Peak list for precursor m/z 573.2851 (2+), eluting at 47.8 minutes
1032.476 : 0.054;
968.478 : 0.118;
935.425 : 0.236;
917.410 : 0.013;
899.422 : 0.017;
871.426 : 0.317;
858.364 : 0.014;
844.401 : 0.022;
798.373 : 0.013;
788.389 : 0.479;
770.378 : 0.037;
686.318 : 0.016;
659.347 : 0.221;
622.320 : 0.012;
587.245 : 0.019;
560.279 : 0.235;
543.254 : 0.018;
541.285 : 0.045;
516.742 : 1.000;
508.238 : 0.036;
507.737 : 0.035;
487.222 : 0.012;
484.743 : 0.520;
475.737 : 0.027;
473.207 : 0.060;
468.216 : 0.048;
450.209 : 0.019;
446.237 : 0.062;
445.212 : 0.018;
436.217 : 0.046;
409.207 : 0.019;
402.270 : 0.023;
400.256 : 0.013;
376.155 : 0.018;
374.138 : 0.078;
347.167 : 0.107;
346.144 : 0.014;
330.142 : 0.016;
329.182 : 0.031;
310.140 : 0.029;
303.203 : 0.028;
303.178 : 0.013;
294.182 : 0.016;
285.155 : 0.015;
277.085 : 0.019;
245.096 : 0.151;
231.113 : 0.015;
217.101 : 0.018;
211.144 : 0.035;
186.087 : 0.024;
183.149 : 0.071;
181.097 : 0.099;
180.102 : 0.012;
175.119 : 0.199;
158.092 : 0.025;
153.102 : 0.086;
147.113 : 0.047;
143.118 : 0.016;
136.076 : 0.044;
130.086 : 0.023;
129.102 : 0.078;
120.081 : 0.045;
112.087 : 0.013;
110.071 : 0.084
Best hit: IPM(ox)EVNVGDR
Est. probability: 0.99
Formula: C47H80N14O17S
Calculated mass: 1144.5547 Da
Bonds covered: 8 of 9
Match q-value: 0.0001
Protein: Co-chaperonin GroES (groES, A0A857DJ27)
Taxon: Dehalobacter restrictus
Assignments:
imm R-NH3 112.09
y1-NH3 158.09
y1 175.12
a2 183.15
b2 211.14
internal PM(ox)-CO 217.10
internal PM(ox) 245.10
internal M(ox)E 277.09
b3-CH4SO 294.18
y3-NH3 330.14
y3 347.17
internal PM(ox)E 374.14
internal M(ox)EV 376.16
y8-CH4SO++ 436.22
y4 446.24
y8++ 468.22
internal PM(ox)EV 473.21
y9-CH4SO++ 484.74
b4 487.22
y9-H2O++ 507.74
y9-H2O++ isotope 508.24
y9++ 516.74
prec-CH4SO++ 541.29
y5-NH3 543.25
y5 560.28
internal PM(ox)EVN 587.25
y6 659.35
internal PM(ox)EVNV 686.32
y7-H2O 770.38
y7 788.39
y8-CH4SO 871.43
y8-H2O 917.41
y8 935.43
y9-CH4SO 968.48
y9 1032.48

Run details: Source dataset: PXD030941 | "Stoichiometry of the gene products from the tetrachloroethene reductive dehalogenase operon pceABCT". Sample from Dehalobacter restrictus. The peptides result from digestion with trypsin. The fragmentation method was HCD, and the measurements were made on Orbitrap Exploris 480.